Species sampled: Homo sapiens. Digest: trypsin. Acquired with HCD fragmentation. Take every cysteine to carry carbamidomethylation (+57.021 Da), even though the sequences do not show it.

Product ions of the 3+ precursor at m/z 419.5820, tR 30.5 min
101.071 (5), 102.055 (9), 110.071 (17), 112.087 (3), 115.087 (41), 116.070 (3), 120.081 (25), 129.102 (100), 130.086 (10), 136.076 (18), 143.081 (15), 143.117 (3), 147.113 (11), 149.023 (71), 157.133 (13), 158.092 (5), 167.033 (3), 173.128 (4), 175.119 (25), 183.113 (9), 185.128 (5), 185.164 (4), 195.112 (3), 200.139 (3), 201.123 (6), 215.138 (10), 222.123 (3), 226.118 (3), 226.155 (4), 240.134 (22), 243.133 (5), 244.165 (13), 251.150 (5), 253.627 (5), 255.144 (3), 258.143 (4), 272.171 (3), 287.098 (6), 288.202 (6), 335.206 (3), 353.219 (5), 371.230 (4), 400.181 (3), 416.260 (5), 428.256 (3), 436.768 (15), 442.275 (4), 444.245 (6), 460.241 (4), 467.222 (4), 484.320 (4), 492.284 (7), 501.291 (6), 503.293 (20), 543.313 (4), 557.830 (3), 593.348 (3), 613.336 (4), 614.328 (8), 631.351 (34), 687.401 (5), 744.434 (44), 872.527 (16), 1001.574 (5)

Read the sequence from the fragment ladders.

The neutral mass is 1255.724 Da for the 3+ precursor at m/z 419.5820.

y series read C-terminus first; origin at water plus a proton (19.018):
y1 175.119: +156.101 = R
y2 288.202: +113.083 = L/I
y3 416.260: +128.058 = Q
y4 503.293: +87.033 = S
y5 631.351: +128.058 = Q
y6 744.434: +113.083 = L/I
y7 872.527: +128.093 = K
y8 1001.574: +129.047 = E
Last y -> MH+ (whole peptide): 255.16 = a gap consistent with R + V

So far the sequence reads [255.16]EKLQSQLR, with masses in place of the unread parts. L is written for L/I.

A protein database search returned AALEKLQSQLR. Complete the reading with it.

- AAL: calculated 255.158, observed 255.16
The peptide's calculated mass is 1255.725 Da.

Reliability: near certain, 99%
Marked peaks: y1 (175.119); y2 (288.202); y3 (416.260); y4 (503.293); y5 (631.351); y6 (744.434); y7 (872.527); y7 2+ (436.768); y8 (1001.574); y8 2+ (501.291); y9 2+ (557.830); y10 2+ (593.348); b2 (143.081); y1-NH3 (158.092); y5-H2O (613.336); y5-NH3 (614.328); y7-NH3 2+ (428.256); y8-H2O 2+ (492.284); a2 (115.087); int(LEK-H2O) (353.219); int(LEK) (371.230); Q immonium (101.071); E immonium (102.055); R-NH3 immonium (112.087)